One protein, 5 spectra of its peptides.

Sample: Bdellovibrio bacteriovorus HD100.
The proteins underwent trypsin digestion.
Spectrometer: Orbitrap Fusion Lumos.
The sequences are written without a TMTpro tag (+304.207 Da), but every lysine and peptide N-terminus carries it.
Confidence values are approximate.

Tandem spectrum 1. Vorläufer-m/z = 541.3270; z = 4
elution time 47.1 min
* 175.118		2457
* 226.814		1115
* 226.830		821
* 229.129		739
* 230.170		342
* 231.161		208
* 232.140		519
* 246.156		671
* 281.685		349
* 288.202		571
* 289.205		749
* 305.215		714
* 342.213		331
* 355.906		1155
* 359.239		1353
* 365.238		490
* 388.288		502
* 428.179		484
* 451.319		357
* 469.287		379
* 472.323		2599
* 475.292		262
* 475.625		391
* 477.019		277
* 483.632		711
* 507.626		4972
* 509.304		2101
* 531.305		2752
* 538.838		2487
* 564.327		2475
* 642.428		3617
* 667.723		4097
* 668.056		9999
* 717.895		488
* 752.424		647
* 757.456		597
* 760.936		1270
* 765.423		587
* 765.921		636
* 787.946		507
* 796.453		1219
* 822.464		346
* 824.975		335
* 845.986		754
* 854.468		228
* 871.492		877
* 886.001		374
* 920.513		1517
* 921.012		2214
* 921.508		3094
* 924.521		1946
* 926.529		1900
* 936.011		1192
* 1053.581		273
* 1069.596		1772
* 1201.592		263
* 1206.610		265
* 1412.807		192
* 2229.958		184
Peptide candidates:
1. REAKPTNDAVLIAR (confident)
Labelled peaks: y1 175.118, y2 246.156, y3 359.239, y4 472.323, y6 642.428, y7 757.456, y8 871.492, y10 1069.596, b1²⁺ 231.161, b4³⁺ 365.238, b7³⁺ 469.287, b8²⁺ 760.936, b8³⁺ 507.626, b9²⁺ 796.453, b9³⁺ 531.305, b10²⁺ 845.986, b10³⁺ 564.327, y2-NH3 229.129, y3-NH3 342.213, y8-NH3 854.468, b4-NH3²⁺ 538.838, b8-NH3²⁺ 752.424, b9-NH3²⁺ 787.946, internal PTND 428.179, cleaved tag 305.215

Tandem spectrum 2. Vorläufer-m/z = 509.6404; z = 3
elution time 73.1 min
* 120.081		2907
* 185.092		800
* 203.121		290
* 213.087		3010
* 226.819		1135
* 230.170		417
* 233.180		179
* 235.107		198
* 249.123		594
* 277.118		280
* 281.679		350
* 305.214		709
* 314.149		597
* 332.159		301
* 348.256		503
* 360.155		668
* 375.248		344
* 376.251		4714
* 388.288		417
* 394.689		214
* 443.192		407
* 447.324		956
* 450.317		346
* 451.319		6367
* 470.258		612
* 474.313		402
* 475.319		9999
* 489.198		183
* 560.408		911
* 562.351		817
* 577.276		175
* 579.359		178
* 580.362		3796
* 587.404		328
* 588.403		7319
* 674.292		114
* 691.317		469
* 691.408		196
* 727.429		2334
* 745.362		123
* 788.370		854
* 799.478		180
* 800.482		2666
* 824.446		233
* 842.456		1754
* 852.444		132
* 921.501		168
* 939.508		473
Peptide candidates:
1. AVLPDFEK (confident)
Labelled peaks: y1 451.319, y2 580.362, y3 727.429, y4 842.456, y5 939.508, y5²⁺ 470.258, b1 376.251, b2 475.319, b3 588.403, b5 800.482, y2-H2O 562.351, y2-H2O²⁺ 281.679, y4-H2O 824.446, y5-H2O 921.501, a1 348.256, a2 447.324, a3 560.408, internal PD-CO 185.092, internal PD 213.087, internal FE-CO 249.123, internal FE 277.118, internal PDF 360.155, internal PDFE 489.198, immonium F 120.081, cleaved tag 305.214

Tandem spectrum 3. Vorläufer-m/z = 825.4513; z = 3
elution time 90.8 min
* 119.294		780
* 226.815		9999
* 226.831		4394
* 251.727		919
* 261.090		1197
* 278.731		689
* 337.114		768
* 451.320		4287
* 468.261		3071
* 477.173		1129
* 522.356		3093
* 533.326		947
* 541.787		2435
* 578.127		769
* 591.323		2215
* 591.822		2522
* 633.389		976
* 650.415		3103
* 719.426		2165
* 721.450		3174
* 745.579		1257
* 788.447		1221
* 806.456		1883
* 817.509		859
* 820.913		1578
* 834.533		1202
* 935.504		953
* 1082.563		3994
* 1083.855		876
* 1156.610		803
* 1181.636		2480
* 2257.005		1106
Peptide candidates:
1. IDSVSFEVMEQALAQAK (confident)
Labelled peaks: y1 451.320, y2 522.356, y3 650.415, y4 721.450, y5 834.533, b2 533.326, b4 719.426, b5 806.456, b7 1082.563, b8 1181.636, y3-NH3 633.389, y5-NH3 817.509, b5-H2O 788.447, b6-H2O 935.504, internal ME 261.090

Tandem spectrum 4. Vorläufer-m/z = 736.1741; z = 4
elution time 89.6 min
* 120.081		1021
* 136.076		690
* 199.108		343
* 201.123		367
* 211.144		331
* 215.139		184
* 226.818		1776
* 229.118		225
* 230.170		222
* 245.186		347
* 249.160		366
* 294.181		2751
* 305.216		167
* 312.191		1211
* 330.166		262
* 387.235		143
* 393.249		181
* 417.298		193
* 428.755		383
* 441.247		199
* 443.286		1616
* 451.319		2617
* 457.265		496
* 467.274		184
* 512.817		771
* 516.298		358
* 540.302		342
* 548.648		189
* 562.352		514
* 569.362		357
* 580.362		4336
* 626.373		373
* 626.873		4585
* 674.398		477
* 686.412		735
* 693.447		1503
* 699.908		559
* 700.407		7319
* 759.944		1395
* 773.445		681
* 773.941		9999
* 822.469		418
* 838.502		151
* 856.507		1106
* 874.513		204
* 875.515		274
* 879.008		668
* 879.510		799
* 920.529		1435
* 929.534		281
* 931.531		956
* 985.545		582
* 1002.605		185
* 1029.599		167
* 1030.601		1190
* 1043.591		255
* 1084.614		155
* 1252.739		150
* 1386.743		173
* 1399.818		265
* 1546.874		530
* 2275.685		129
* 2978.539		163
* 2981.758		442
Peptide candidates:
1. KASELDFFPLTVEYIEK (confident)
Labelled peaks: y1 451.319, y2 580.362, y3 693.447, y4 856.507, y4²⁺ 428.755, y5 985.545, y6 1084.614, b4²⁺ 512.817, b5²⁺ 569.362, b6 1252.739, b6²⁺ 626.873, b7 1399.818, b7²⁺ 700.407, b8 1546.874, b8²⁺ 773.941, b9²⁺ 822.469, b10²⁺ 879.008, b11²⁺ 929.534, b13²⁺ 1043.591, y2-H2O 562.352, y4-H2O 838.502, b11-H2O²⁺ 920.529, internal TV 201.123, internal PL 211.144, internal LT 215.139, internal LD 229.118, internal PLT-H2O 294.181, internal PLT 312.191, internal SEL 330.166, internal PLTVE 540.302, immonium F 120.081, immonium Y 136.076, cleaved tag 305.216, b10²⁺ 13C 879.510

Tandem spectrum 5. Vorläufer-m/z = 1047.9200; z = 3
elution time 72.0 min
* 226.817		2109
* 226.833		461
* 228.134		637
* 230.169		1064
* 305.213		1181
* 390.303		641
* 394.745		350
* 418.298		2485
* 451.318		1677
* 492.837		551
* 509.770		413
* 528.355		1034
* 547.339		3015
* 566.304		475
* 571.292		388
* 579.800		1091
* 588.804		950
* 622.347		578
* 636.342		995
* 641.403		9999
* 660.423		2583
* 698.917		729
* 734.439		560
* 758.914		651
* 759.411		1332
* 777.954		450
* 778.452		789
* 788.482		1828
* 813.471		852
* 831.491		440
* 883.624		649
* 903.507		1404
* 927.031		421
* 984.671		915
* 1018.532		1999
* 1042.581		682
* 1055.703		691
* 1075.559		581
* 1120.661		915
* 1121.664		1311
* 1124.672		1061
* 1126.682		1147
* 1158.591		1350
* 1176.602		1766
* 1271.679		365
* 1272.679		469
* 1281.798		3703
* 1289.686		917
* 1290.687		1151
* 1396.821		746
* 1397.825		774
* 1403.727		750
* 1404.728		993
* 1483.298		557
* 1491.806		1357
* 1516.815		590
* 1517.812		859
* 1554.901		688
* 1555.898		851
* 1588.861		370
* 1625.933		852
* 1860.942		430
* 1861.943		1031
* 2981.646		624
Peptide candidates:
1. IEIQDDGTINIASADPEATKK (confident)
Labelled peaks: y1 451.318, y2 883.624, y3 984.671, y3²⁺ 492.837, y4 1055.703, y4²⁺ 528.355, y6 1281.798, y6²⁺ 641.403, y7 1396.821, y7²⁺ 698.917, y8²⁺ 734.439, y9 1554.901, y9²⁺ 777.954, y10 1625.933, y10²⁺ 813.471, y12²⁺ 927.031, b1 418.298, b2 547.339, b3 660.423, b4 788.482, b5 903.507, b6 1018.532, b7 1075.559, b8 1176.602, b9 1289.686, b10 1403.727, b11 1516.815, b15 1860.942, b8-H2O 1158.591, b9-H2O 1271.679, a1 390.303, internal IN 228.134, internal PEATK 831.491, cleaved tag 305.213, y9²⁺ 13C 778.452, b9-H2O 13C 1272.679, b9 13C 1290.687, y7 13C 1397.825, b10 13C 1404.728, b11 13C 1517.812, y9 13C 1555.898

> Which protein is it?
Polyribonucleotide nucleotidyltransferase (pnp, Q6MMS2).

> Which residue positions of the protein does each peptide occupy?
KASELDFFPLTVEYIEK (47-63), REAKPTNDAVLIAR (77-90), AVLPDFEK (416-423), IDSVSFEVMEQALAQAK (514-530), IEIQDDGTINIASADPEATKK (590-610).

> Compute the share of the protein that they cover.
covered=77; length=697 residues; coverage=11%